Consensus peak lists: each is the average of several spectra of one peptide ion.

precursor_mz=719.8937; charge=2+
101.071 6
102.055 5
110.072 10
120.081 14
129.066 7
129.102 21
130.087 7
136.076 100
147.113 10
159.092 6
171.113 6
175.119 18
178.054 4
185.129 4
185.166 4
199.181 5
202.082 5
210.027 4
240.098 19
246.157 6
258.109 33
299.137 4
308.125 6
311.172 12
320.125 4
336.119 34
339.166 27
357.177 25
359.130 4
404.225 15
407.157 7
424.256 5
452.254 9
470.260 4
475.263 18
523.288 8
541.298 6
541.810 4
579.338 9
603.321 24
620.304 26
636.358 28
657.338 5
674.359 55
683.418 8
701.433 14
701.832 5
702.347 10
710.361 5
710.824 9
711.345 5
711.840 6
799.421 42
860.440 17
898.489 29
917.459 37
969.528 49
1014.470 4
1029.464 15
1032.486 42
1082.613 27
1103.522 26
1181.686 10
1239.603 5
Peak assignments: y1 +R 175.119, y2 +A 246.157, y5 +PVH 579.338, y6 +G 636.358, y7 +Y 799.421, y8 +V 898.489, y9 +A 969.528, y10 +L 1082.613, y10++ 541.810, y11 +V 1181.686, b2 +EQ 258.109, b3 +V 357.177, b4 +L 470.260, b5 +A 541.298, b2-H2O 240.098, b3-H2O 339.166, b4-H2O 452.254, b5-H2O 523.288, a1 102.055, AV internal 171.113, LA internal 185.129, imm(Q) 101.071, imm(H) 110.072, imm(Y) 136.076
Leading candidate: EQVLAVYGPVHAR - very high
Share of listed intensity explained: 49% | Backbone bonds with an ion: 9 of 12 | Order not fixed by the main ion series: E1-Q2, P9-H11

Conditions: The sample analysed here came from Escherichia coli. Fragmentation: HCD.